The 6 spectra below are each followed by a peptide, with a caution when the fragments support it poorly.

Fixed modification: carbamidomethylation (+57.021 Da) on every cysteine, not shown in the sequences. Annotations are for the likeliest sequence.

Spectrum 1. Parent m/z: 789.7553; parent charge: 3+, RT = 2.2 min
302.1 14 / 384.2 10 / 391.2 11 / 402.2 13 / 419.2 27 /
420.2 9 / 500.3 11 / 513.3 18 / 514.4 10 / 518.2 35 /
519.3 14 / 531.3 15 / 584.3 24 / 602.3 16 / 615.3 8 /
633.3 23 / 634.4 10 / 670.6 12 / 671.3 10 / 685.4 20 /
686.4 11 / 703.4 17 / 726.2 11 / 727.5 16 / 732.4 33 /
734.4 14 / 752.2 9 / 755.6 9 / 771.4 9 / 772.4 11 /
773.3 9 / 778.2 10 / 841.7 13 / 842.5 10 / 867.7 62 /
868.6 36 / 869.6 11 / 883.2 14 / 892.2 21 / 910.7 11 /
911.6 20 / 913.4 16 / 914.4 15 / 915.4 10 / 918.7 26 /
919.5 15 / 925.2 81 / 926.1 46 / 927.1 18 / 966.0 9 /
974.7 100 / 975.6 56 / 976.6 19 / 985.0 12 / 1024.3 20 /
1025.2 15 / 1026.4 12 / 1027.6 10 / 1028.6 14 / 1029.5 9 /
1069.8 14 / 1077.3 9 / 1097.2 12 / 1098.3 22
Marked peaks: no ion series assigned
Rank 1: not identified

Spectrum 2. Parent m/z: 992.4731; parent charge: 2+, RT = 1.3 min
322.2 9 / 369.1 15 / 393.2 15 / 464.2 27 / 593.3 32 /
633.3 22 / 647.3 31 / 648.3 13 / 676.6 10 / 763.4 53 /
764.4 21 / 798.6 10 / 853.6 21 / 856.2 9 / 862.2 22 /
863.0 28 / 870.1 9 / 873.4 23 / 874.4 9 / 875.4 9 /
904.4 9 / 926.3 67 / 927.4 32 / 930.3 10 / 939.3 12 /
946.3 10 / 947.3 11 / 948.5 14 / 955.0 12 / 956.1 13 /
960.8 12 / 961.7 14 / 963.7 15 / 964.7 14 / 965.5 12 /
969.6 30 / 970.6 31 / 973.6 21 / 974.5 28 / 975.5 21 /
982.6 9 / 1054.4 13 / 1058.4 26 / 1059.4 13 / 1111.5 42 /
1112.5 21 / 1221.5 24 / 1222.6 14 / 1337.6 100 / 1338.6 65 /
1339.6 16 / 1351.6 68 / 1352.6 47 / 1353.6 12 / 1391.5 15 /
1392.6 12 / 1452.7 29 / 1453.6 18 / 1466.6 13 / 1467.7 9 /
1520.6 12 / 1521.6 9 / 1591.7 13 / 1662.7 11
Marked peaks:
y(2)+: 322.2
y(3)+: 393.2
y(4)+: 464.2
y(5)+: 593.3
b(5)+: 633.3
y(7)+: 763.4
y(7)+ M+1: 764.4
b(7)+: 873.4
b(7)+ M+1: 874.4
y(8)+: 926.3
y(8)+ M+1: 927.4
b(8)+: 930.3
y(9)+: 1054.4
b(9)+: 1058.4
b(9)+ M+1: 1059.4
y(10)+: 1111.5
y(10)+ M+1: 1112.5
b(10)+: 1221.5
b(10)+ M+1: 1222.6
y(12)+: 1351.6
y(12)+ M+1: 1352.6
b(12)+: 1391.5
b(12)+ M+1: 1392.6
y(13)+: 1466.6
y(13)+ M+1: 1467.7
b(13)+: 1520.6
b(13)+ M+1: 1521.6
b(14)+: 1591.7
b(15)+: 1662.7
Rank 1: FIEQDPE(+14.02)GQYGLEAAFR - low, 55%; alternatively FIE(+14.02)QDPEGQYGLEAAFR - very low, 25%; alternatively FIEQD(+14.02)PEGQYGLEAAFR - very low, 5%
The fragments leave the site open.

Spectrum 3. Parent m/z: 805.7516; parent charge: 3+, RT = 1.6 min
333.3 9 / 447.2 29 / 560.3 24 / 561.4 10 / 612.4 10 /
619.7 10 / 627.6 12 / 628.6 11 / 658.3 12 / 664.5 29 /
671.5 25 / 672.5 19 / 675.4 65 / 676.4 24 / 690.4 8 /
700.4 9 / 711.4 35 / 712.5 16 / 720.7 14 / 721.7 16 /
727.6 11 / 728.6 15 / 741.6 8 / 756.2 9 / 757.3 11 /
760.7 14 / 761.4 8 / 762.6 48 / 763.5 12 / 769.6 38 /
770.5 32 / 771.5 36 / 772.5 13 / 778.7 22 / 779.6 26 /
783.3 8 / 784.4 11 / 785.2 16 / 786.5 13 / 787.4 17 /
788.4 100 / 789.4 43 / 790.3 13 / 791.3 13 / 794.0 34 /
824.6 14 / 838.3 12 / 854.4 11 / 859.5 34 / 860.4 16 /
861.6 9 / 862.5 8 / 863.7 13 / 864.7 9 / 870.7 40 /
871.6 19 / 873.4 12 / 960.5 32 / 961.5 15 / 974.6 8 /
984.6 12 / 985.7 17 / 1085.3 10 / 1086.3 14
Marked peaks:
y(3)+: 333.3
y(4)+: 447.2
y(5)+: 560.3
y(5)+ M+1: 561.4
b(7)+: 612.4
y(6)-NH3+: 658.3
b(14)++: 671.5
y(6)+: 675.4
y(6)+ M+1: 676.4
b(8)+: 711.4
b(8)+ M+1: 712.5
b(16)-H2O++: 769.6
b(16)++: 778.7
y(7)+: 788.4
y(7)+ M+1: 789.4
b(9)+: 824.6
y(8)+: 859.5
y(8)+ M+1: 860.4
b(18)++: 870.7
y(9)+: 960.5
y(9)+ M+1: 961.5
b(20)++: 984.6
b(22)++: 1085.3
Rank 1: LPSGGSIVIDTTEALTAIDINSAR selected as M+1 - low, 50%; alternatively LPSGGSIVIDTTEALTAIDIN(+0.98)SAR - very low, 15%
Deamidation and a 13C precursor both add about 1 Da.

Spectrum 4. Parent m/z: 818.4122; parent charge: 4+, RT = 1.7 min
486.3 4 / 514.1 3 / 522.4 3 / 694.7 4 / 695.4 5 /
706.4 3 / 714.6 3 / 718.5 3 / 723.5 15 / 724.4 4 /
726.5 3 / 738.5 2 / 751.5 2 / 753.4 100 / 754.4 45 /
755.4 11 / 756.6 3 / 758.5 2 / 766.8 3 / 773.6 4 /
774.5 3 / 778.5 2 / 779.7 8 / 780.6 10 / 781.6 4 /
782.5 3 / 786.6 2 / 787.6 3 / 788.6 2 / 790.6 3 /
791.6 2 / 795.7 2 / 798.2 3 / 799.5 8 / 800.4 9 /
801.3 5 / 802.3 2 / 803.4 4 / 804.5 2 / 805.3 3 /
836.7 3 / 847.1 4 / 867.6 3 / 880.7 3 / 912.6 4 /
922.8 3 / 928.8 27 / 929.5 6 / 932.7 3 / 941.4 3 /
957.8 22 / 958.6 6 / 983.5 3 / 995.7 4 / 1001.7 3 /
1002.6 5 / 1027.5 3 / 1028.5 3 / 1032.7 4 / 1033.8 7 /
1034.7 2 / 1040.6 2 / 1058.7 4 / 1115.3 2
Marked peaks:
b(5)+: 486.3
b(8)-H2O+ or y(12)++: 780.6
b(10)+: 1040.6
Rank 1: GLDLSPTNELLIDESLIGWKEYEMEVVR plus a sodium ion in place of a proton (+21.982 Da), site not determined - low, 40%

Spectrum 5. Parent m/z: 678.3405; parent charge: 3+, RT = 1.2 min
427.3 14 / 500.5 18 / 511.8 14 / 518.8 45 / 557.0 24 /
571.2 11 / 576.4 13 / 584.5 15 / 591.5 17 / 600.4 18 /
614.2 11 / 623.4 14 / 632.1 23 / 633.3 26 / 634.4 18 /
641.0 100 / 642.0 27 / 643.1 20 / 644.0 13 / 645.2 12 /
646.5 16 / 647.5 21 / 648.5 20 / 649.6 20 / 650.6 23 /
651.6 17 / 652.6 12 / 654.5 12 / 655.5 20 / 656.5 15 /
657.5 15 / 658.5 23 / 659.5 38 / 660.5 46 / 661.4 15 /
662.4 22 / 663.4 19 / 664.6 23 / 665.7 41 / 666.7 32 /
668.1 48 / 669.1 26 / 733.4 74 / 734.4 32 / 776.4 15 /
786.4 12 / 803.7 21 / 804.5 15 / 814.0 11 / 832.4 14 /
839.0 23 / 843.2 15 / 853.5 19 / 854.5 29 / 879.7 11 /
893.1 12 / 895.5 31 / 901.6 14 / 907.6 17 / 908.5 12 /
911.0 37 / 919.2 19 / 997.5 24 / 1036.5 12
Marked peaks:
b(4)+: 427.3
y(8)++: 518.8
y(9)++: 576.4
b(6)+: 623.4
y(5)+: 633.3
y(6)+: 776.4
b(15)++: 839.0
y(15)++: 854.5
b(16)++: 895.5
y(16)++: 911.0
b(10)+: 997.5
y(8)+: 1036.5
Rank 1: LVITPVDGSDPYE(+14.02)EM(+15.99)IPK - very low, 25%; alternatively LVITPVDGSDPYEE(+14.02)M(+15.99)IPK - very low, 15%
The fragments leave the site open.

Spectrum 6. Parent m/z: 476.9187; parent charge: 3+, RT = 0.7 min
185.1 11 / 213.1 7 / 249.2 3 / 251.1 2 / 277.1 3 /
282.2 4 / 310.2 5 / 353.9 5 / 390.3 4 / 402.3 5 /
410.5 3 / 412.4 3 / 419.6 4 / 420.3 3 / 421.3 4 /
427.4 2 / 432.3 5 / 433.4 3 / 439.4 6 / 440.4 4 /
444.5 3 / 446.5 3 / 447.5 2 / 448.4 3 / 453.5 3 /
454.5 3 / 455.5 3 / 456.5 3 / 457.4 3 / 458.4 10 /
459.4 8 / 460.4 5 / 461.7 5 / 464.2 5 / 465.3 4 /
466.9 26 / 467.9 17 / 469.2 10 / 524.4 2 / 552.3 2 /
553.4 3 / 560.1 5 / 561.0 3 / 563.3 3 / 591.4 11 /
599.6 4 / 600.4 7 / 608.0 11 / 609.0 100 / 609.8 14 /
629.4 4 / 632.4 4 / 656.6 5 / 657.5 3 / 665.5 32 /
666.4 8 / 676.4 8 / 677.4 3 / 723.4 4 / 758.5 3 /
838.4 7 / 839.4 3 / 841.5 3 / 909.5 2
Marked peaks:
a(2)+: 185.1
b(2)+: 213.1
y(2)+: 310.2
y(4)+: 552.3
b(6)+: 591.4
y(11)++: 609.0
y(12)++: 665.5
y(6)+: 723.4
y(7)+: 838.4
y(7)+ M+1: 839.4
y(8)+: 909.5
Rank 1: VIGHLAN(+0.98)GNLEYK - very high, 99%

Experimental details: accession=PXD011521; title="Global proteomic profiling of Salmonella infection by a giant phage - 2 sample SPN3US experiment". Enzyme used for proteolysis: trypsin. Tandem mass spectra were obtained on LTQ Orbitrap Velos. Fragments were measured at unit resolution, so match them within 0.5 m/z.